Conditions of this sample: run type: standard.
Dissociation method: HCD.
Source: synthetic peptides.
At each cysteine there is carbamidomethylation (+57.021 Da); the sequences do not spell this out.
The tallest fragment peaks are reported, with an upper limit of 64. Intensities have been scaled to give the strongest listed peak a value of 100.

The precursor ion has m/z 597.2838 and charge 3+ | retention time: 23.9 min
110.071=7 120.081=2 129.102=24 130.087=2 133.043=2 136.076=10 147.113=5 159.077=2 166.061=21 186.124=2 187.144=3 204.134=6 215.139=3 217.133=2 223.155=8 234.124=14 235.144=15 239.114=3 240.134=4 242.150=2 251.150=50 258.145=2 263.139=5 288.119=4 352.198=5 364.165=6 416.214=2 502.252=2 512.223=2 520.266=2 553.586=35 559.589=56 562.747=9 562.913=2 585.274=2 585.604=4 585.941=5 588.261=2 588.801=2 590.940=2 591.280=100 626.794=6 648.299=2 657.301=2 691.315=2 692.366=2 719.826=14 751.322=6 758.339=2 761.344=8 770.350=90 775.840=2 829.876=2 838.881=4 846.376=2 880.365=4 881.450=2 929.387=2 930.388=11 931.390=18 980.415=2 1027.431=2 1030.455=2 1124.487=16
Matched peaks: 147.113: y1 +K; 204.134: y2 +G; 364.165: y3 +C; 751.322: y6 +CNL; 880.365: y7 +E; 1027.431: y8 +F; 1124.487: y9 +P; 562.747: y9++; 626.794: y10++ +K; 691.315: y11++ +E; 719.826: y12++ +G; 770.350: y13++ +T; 838.881: y14++ +H; 559.589: y14+++; 251.150: b2 +IH; 352.198: b3 +T; 520.266: b9++; 657.301: b11++ +CN; 129.102: y1-H2O; 130.087: y1-NH3; 186.124: y2-H2O; 761.344: y13-H2O++; 829.876: y14-H2O++; 648.299: b11-H2O++; 223.155: a2; 159.077: TG internal; 239.114: HT internal; 240.134: EK-H2O internal; 258.145: EK internal; 288.119: TGE internal; 416.214: TGEK internal; 110.071: imm H; 120.081: imm F; 133.043: imm C(cam)
Suggested sequence: IHTGEKPFECNLCGK - 0.99
Elemental formula: C76H120N22O24S2
Calculated monoisotopic mass: 1788.8287 Da
Mass error: +0.5 ppm
Explained intensity: 57%
Bonds covered: 13 of 14
Precursor neutral mass: 1788.830 Da
Order taken from the database: C10-N11